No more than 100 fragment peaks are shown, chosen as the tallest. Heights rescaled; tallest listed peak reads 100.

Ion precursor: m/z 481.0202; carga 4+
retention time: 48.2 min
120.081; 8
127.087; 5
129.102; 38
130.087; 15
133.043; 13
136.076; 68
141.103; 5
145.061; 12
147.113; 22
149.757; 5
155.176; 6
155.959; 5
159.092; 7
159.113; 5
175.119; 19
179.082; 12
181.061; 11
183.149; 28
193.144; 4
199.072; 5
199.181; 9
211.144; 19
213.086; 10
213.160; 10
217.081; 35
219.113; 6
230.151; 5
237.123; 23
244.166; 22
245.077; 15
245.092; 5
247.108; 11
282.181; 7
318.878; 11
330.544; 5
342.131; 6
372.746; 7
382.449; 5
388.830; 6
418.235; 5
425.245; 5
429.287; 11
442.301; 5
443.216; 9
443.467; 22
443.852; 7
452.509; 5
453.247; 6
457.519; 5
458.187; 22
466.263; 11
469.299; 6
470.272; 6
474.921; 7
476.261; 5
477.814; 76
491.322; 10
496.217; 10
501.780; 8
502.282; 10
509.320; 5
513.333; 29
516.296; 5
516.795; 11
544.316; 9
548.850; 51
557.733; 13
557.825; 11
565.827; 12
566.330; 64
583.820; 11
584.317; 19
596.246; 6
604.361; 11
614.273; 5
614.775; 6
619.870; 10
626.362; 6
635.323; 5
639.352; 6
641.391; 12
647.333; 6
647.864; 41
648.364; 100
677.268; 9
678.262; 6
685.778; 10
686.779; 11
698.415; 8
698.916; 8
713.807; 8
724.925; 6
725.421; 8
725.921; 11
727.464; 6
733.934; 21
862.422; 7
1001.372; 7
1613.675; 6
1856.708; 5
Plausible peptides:
1. DEPIANGQAAPIVVSRKR, 99%
Precursor error: -1.3 ppm; Intensity explained: 27%; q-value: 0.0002; Source protein: Venom dipeptidyl peptidase 4 (LOC113501552, A0A7E5WD01)
Peak identities:
m/z 477.814: y8++
m/z 548.850: y10++
m/z 217.081: a2+
m/z 513.333: y9++
m/z 733.934: y14++
m/z 175.119: y1+
m/z 245.077: b2+
m/z 641.391: y12++
m/z 604.361: y11-NH3++
m/z 725.921: y14-NH3++ isotope
m/z 429.287: y7++
m/z 318.878: y8+++
m/z 698.916: y13++ isotope
m/z 725.421: y14-NH3++
m/z 698.415: y13++
m/z 372.746: y6++
m/z 282.181: internal PIA
m/z 453.247: internal PIANG
m/z 727.464: y6-NH3+
m/z 469.299: y8-NH3++
m/z 724.925: y14-H2O++
m/z 342.131: b3+

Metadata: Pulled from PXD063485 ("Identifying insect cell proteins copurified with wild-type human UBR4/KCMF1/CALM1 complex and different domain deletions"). Taxon: Trichoplusia ni. The sample: strain: High Five cells; material: purified recombinant human UBR4/KCMF1/CALM1 complex with copurified insect proteins; extract: HisTrap affinity and size-exclusion purification. Digestion was done with trypsin. Instrument: Orbitrap Exploris 480 (fragmentation by HCD).